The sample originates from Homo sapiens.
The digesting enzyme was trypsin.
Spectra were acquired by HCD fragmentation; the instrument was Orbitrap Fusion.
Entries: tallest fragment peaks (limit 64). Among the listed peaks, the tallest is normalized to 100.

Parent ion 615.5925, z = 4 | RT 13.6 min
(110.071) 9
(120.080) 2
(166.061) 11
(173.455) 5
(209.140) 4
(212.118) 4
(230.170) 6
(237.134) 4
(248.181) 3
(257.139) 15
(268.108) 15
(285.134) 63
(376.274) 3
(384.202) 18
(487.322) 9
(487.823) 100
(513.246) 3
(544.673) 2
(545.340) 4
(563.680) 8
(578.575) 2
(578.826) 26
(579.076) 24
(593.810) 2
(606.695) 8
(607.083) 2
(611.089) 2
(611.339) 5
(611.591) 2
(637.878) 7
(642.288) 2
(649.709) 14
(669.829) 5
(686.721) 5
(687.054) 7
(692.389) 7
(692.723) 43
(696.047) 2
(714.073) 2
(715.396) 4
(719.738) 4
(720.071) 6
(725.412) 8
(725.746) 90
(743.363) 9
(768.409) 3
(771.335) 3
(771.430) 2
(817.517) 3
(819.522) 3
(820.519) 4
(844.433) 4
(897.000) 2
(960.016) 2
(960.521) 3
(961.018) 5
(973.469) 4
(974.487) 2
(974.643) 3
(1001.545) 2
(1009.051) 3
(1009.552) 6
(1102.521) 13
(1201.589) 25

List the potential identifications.
FHVEEEGK[TMT6plex]GQDPSGK[TMT6plex]K[TMT6plex]
Estimated confidence: 99%

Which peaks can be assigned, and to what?
imm. H 110.071
imm. F 120.080
internal HV-CO 209.140
cleaved tag 230.170
internal HV 237.134
a2 257.139
b2 285.134
y1 376.274
b3 384.202
y5²⁺ 487.823
b4 513.246
y9³⁺ 544.673
y6²⁺ 545.340
y10³⁺ 563.680
y15⁴⁺ 578.826
y15⁴⁺ iso1 579.076
y11³⁺ 606.695
precursor-H2O⁴⁺ 611.089
precursor-NH3⁴⁺ 611.339
precursor-NH3⁴⁺ iso1 611.591
y8²⁺ 637.878
b5 642.288
y12³⁺ 649.709
y13³⁺ 692.723
y14³⁺ 725.746
b11²⁺ 743.363
b6 771.335
y15³⁺ 771.430
y5 974.643